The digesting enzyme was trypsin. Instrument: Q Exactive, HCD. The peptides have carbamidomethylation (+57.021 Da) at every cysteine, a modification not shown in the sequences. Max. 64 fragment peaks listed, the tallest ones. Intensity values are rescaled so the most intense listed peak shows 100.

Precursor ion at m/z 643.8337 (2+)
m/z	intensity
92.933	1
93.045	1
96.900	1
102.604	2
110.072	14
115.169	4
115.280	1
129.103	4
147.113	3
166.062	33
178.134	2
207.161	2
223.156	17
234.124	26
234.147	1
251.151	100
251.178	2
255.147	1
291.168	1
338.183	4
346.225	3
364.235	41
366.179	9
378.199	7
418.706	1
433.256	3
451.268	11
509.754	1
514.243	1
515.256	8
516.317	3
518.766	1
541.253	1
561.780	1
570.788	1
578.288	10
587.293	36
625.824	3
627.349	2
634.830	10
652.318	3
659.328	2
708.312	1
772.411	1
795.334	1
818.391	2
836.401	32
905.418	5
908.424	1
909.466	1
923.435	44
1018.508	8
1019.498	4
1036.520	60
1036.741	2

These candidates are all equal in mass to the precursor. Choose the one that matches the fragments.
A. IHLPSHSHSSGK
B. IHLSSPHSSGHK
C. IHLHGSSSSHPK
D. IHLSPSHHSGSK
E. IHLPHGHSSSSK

It's D: IHLSPSHHSGSK. Totals of matched b and y ions: 13 for A, 14 for B, 8 for C, 18 for D and 9 for E.

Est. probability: 0.99
Fragment assignments:
* 251.151 = b2
* 1036.520 = y10
* 923.435 = y9
* 364.235 = b3
* 587.293 = y11(2+)
* 836.401 = y8
* 223.156 = a2
* 110.072 = imm. H
* 451.268 = b4
* 578.288 = y11-H2O(2+)
* 634.830 = precursor-H2O(2+)
* 1018.508 = y10-H2O
* 515.256 = y5
* 378.199 = y4
* 905.418 = y9-H2O
* 1019.498 = y10-NH3
* 338.183 = HLS internal
* 129.103 = y1-H2O
* 433.256 = b4-H2O
* 346.225 = b3-H2O
* 652.318 = y6
* 147.113 = y1
* 818.391 = y8-H2O
* 234.147 = y2
* 909.466 = b8
* 772.411 = b7
* 291.168 = y3
* 418.706 = y8(2+)
* 518.766 = y10(2+)
* 570.788 = b11(2+)
* 561.780 = b11-H2O(2+)
* 509.754 = y10-H2O(2+)